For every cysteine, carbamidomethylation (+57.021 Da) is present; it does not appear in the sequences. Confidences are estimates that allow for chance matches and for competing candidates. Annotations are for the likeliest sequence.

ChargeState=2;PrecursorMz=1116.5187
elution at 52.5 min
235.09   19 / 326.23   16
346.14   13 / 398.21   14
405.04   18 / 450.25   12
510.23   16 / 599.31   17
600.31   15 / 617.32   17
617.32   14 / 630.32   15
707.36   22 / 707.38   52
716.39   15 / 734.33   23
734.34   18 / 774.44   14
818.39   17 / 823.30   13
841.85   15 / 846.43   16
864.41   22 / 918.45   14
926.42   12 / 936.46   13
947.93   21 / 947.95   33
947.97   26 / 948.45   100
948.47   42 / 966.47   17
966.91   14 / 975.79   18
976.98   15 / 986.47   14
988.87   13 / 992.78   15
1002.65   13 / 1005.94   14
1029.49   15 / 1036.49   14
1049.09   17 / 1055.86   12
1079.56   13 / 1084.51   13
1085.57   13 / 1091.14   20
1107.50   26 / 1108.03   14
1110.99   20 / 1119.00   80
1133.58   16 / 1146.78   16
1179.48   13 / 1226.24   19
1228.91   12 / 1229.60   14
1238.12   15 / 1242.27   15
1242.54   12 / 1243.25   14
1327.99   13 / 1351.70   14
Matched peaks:
707.38 → y7
966.47 → y9
1079.56 → y10
947.95 → y18^2
1029.49 → y19^2
734.34 → b7
948.47 → y9-H2O
1107.50 → prec-H2O^2
Sequences that fit: {"SSYPGQ[+0.9840]ITGNM[+15.9949]ICVGFLEGGK": "speculative", "SSYP[+15.9949]GQ[+0.9840]ITGNMICVGFLEGGK": "speculative", "SSYPGQITGN[+0.9840]M[+15.9949]ICVGFLEGGK": "speculative"}
Precursor neutral mass: 2231.023 Da

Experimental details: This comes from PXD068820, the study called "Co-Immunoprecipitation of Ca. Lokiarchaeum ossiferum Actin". Material from Candidatus Lokiarchaeum ossiferum was analysed. Experimental condition: material: formaldehyde-crosslinked cell lysate; treatment: anti-Lokiactin antibody pull-down; extract: immunoprecipitation, on-bead digest. Digest: trypsin. Source instrument: timsTOF HT.